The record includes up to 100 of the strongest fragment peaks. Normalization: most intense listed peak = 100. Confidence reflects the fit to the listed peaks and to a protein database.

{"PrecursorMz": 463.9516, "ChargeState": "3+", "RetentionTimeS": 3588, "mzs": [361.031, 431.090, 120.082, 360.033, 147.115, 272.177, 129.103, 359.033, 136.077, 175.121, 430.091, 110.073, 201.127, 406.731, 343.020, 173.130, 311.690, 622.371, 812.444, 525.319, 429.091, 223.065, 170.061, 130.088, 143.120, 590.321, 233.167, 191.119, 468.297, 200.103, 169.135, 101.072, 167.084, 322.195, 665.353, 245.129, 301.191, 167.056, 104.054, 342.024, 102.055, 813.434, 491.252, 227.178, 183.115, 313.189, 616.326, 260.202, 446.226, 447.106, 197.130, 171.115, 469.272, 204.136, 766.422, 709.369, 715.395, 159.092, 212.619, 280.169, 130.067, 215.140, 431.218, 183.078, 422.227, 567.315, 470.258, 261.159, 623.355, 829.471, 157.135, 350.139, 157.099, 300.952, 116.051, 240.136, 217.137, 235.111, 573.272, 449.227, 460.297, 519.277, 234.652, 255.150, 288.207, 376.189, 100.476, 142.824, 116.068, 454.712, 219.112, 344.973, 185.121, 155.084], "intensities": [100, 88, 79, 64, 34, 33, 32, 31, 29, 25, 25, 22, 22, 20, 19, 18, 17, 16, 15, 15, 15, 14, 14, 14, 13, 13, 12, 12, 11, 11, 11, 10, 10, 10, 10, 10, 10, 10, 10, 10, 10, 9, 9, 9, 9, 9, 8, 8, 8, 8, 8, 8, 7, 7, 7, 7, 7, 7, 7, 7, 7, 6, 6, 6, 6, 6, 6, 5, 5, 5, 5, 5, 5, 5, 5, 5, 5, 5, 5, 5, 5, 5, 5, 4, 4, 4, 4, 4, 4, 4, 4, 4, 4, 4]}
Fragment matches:
175.121,y1 +R
272.177,y2 +P
468.297,y4 +PV
234.652,y4++
525.319,y5 +G
622.371,y6 +P
311.690,y6++
766.422,y8 +GS
200.103,b2 +AQ
313.189,b3 +L
255.150,y2-NH3
183.078,b2-NH3
101.072,immonium Q
Ranked matches:
  AQLLVVGSPGPVPR (prob. 0.90)
Formula: C63H108N18O17; Theoretical neutral mass: 1388.8140 Da; Precursor error: +13.6 ppm; Cleavages seen: 8 of 13; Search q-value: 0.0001; Protein: Neural cell adhesion molecule L1 (L1CAM, P32004); Organism: Homo sapiens; Measured neutral mass: 1388.833 Da

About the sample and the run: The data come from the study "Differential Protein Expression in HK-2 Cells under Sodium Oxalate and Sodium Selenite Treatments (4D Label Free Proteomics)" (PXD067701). Sample from Homo sapiens. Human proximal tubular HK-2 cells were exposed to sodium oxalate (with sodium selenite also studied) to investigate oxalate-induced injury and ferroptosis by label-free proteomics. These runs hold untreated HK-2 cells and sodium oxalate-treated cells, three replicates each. Protein digestion was performed with trypsin. The instrument in this experiment was Q Exactive; ions were fragmented by HCD.